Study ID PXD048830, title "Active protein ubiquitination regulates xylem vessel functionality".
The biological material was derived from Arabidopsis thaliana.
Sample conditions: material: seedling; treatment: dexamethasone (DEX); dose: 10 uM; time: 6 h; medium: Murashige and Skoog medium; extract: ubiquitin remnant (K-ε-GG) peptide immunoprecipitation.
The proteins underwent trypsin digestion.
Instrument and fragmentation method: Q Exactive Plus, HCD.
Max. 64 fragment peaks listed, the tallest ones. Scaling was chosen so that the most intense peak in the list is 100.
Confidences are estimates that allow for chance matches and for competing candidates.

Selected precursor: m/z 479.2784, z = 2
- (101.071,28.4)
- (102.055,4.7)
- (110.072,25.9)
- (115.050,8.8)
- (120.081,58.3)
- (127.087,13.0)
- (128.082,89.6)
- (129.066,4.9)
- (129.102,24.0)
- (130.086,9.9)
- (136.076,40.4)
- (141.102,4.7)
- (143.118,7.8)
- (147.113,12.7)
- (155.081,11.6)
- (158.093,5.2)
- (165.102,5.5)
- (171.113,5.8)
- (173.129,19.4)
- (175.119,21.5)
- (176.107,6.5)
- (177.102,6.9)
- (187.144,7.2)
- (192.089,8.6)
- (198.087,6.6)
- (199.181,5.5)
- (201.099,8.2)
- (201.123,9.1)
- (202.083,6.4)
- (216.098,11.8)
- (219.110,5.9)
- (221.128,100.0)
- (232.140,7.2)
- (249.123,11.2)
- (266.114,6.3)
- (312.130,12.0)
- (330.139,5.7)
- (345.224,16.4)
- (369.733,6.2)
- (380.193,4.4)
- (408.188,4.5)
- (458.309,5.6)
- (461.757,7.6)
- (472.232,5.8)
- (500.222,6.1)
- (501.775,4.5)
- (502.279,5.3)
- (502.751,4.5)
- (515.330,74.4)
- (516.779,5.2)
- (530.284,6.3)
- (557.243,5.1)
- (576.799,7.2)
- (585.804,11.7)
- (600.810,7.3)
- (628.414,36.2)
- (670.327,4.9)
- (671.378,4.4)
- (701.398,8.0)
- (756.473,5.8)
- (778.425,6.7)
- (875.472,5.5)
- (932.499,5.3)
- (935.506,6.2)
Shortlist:
#1 GGSQIGIGLR, 0.99
Modifications: none
Monoisotopic mass: 956.5403 Da
Share of listed intensity explained: 25%
Bond coverage: 7 of 9
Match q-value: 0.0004
Observed mass: 956.542 Da
Marked peaks:
- y5, 515.330
- y6, 628.414
- immonium Q, 101.071
- y1, 175.119
- y3, 345.224
- b4-H2O, 312.130
- b2, 115.050
- b3, 202.083
- y7, 756.473
- b4, 330.139
- y4, 458.309
- y1-NH3, 158.093